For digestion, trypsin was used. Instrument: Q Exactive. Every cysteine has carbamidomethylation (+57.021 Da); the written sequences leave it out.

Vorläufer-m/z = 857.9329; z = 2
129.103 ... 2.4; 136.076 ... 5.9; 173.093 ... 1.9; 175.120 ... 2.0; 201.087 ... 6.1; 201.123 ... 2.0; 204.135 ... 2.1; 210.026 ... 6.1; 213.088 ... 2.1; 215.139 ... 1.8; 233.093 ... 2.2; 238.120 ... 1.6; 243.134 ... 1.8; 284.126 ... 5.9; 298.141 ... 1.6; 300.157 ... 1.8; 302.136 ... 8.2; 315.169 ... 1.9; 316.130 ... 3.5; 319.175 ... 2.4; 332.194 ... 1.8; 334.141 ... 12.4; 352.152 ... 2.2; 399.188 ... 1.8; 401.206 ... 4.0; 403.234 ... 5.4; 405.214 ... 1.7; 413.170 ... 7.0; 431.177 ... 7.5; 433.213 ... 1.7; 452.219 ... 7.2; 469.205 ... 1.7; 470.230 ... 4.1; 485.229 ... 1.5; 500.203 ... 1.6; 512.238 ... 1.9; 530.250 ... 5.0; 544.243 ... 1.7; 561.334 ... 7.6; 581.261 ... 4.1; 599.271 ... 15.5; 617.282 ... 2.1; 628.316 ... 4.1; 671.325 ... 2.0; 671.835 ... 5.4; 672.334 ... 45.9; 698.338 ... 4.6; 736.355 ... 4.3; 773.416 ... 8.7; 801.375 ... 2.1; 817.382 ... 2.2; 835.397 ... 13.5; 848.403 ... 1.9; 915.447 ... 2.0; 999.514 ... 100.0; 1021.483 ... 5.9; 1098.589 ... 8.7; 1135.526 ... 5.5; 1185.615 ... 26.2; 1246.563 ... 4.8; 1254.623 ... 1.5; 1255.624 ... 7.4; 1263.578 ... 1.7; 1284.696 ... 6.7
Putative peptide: ETAEVSVPEPDSTVVR
Probability: 99%
Modified residues: none
Chemical formula: C72H119N19O29
Monoisotopic mass: 1713.8421 Da
Precursor error: +5.3 ppm
Share of listed intensity explained: 56%
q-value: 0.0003
Neutral mass: 1713.851 Da
Annotated peaks:
129.103 ... 2.4 "?"; 136.076 ... 5.9 "?"; 173.093 ... 1.9 "int. TA"; 175.120 ... 2.0 "y1"; 201.087 ... 6.1 "int. AE"; 201.123 ... 2.0 "int. TV"; 204.135 ... 2.1 "?"; 210.026 ... 6.1 "?"; 213.088 ... 2.1 "b2-H2O"; 215.139 ... 1.8 "?"; 233.093 ... 2.2 "?"; 238.120 ... 1.6 "?"; 243.134 ... 1.8 "?"; 284.126 ... 5.9 "b3-H2O"; 298.141 ... 1.6 "?"; 300.157 ... 1.8 "int. AEV"; 302.136 ... 8.2 "b3"; 315.169 ... 1.9 "?"; 316.130 ... 3.5 "?"; 319.175 ... 2.4 "?"; 332.194 ... 1.8 "?"; 334.141 ... 12.4 "?"; 352.152 ... 2.2 "?"; 399.188 ... 1.8 "?"; 401.206 ... 4.0 "int. TAEV"; 403.234 ... 5.4 "?"; 405.214 ... 1.7 "?"; 413.170 ... 7.0 "b4-H2O"; 431.177 ... 7.5 "b4"; 433.213 ... 1.7 "?"; 452.219 ... 7.2 "?"; 469.205 ... 1.7 "?"; 470.230 ... 4.1 "?"; 485.229 ... 1.5 "?"; 500.203 ... 1.6 "?"; 512.238 ... 1.9 "b5-H2O"; 530.250 ... 5.0 "b5"; 544.243 ... 1.7 "?"; 561.334 ... 7.6 "y5"; 581.261 ... 4.1 "?"; 599.271 ... 15.5 "b6-H2O"; 617.282 ... 2.1 "b6"; 628.316 ... 4.1 "?"; 671.325 ... 2.0 "?"; 671.835 ... 5.4 "?"; 672.334 ... 45.9 "?"; 698.338 ... 4.6 "b7-H2O"; 736.355 ... 4.3 "?"; 773.416 ... 8.7 "y7"; 801.375 ... 2.1 "?"; 817.382 ... 2.2 "?"; 835.397 ... 13.5 "?"; 848.403 ... 1.9 "?"; 915.447 ... 2.0 "?"; 999.514 ... 100.0 "y9"; 1021.483 ... 5.9 "b10-H2O"; 1098.589 ... 8.7 "y10"; 1135.526 ... 5.5 "?"; 1185.615 ... 26.2 "y11"; 1246.563 ... 4.8 "?"; 1254.623 ... 1.5 "?"; 1255.624 ... 7.4 "?"; 1263.578 ... 1.7 "?"; 1284.696 ... 6.7 "y12"
Further peaks fit a co-eluting peptide: YSTVQNWYPGDAQGK (2+), giving 204.14 = y2, 332.19 = y3, 352.15 = b3, 403.23 = y4, 672.33 = y7, 835.40 = y8, 1135.53 = y10, 1263.58 = y11